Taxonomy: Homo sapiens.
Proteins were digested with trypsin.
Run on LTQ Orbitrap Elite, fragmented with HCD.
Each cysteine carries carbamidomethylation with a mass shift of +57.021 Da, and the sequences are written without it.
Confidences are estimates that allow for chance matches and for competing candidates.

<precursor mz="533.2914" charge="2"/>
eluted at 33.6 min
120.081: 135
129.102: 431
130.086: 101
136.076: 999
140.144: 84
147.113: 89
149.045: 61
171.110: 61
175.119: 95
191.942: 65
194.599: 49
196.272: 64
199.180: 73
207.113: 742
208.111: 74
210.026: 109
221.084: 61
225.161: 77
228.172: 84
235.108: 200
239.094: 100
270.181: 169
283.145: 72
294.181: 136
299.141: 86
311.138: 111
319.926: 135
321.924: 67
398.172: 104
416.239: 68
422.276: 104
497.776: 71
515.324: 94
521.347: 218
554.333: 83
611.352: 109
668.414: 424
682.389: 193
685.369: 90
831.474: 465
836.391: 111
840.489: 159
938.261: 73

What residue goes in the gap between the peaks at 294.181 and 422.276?
The gap comes to 128.095. The residue that fits is lysine (K), residue mass 128.095.

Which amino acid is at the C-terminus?
Lysine, symbol K.

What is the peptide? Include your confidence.
AYYFVKFK [99%]

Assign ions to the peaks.
120.081,imm F
129.102,y1-18
130.086,y1-17
136.076,imm Y
147.113,y1
207.113,a2
228.172,internal VK
235.108,b2
283.145,internal YF-28
294.181,y2
311.138,internal YF
398.172,b3
416.239,y6^2
422.276,y3
497.776,y7^2
521.347,y4
668.414,y5
831.474,y6

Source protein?
Cyclic GMP-AMP synthase (CGAS, Q8N884), residues 247 to 254.